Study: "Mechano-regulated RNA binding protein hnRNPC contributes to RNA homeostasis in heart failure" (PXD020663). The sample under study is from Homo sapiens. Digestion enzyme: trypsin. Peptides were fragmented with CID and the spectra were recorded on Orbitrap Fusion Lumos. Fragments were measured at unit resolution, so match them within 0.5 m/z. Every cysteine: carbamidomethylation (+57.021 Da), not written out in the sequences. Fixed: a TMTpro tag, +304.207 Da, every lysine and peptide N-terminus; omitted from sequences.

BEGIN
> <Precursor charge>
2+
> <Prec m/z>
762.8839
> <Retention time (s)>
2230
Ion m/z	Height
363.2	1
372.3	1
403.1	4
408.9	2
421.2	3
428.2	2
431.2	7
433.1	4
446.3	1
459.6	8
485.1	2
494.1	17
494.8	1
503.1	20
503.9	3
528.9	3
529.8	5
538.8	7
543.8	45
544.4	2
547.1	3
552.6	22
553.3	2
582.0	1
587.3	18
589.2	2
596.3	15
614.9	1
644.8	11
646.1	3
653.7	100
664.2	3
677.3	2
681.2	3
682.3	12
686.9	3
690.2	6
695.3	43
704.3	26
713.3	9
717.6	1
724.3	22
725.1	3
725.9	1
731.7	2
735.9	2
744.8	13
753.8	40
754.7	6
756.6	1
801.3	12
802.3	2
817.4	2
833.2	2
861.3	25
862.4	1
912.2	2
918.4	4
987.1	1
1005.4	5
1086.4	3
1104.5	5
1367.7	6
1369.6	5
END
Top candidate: QYQHGSVSDTV (very strong, 99%)
Calculated monoisotopic mass: 1523.7541 Da | Mass error: -0.5 ppm | Share of listed intensity explained: 72% | Backbone bonds with an ion: 9 of 10 | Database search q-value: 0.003 | Source protein: Plakophilin-2 (PKP2, Q99959) | Cleavage: one end was not made by the enzyme
Fragment ions:
* 653.7 = b9(2+)
* 543.8 = b7-H2O(2+)
* 695.3 = b10-H2O(2+)
* 753.8 = parent-H2O(2+)
* 704.3 = b10(2+)
* 861.3 = b4
* 552.6 = b7(2+)
* 724.3 = b3
* 587.3 = b8-H2O(2+)
* 596.3 = b2
* 801.3 = y8
* 644.8 = b9-H2O(2+)
* 459.6 = b5(2+)
* 1005.4 = b6
* 1104.5 = b7
* 918.4 = b5
* 433.1 = b1
* 403.1 = y4-H2O
* 664.2 = y7
* 646.1 = y7-H2O
* 1086.4 = b7-H2O
* 421.2 = y4
* 802.3 = y8 M+1
* 862.4 = b4 M+1